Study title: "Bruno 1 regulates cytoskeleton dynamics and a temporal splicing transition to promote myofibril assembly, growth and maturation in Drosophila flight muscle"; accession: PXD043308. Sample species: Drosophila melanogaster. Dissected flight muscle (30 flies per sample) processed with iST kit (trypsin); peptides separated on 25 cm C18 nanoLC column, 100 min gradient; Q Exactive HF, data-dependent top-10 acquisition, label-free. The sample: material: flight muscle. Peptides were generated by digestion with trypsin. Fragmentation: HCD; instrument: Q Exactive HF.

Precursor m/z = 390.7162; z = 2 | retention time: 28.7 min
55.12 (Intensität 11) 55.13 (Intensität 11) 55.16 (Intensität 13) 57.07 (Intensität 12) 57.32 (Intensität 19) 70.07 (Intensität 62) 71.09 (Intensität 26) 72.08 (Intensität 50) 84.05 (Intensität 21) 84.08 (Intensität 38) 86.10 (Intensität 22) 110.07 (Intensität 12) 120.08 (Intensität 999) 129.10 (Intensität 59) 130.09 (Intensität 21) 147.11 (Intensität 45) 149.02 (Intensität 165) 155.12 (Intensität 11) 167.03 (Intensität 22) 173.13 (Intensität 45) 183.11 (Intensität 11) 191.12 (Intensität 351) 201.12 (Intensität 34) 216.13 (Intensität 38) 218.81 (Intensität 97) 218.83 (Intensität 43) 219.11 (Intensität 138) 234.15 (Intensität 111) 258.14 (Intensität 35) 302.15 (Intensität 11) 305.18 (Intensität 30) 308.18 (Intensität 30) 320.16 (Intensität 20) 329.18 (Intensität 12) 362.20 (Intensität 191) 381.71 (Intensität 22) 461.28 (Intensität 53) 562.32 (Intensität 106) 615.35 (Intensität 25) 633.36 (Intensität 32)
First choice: FATVGASK - almost certain
Elemental formula: C35H57N9O11
Error: +0.1 ppm
Explained intensity: 82%
Precursor neutral mass: 779.418 Da
Peptide ends: one end was not made by the enzyme
Matched peaks: 72.08 is V immonium, 84.08 is K-NH3 immonium, 120.08 is F immonium, 129.10 is y1-H2O, 130.09 is y1-NH3, 147.11 is y1, 173.13 is internal TV-CO, 183.11 is internal TV-H2O, 191.12 is a2, 201.12 is internal TV, 216.13 is y2-H2O, 219.11 is b2, 234.15 is y2, 258.14 is internal TVG, 302.15 is b3-H2O, 305.18 is y3, 308.18 is y7-H2O++, 320.16 is b3, 329.18 is internal ATVG, 362.20 is y4, 381.71 is precursor-H2O++, 461.28 is y5, 562.32 is y6, 615.35 is y7-H2O, 633.36 is y7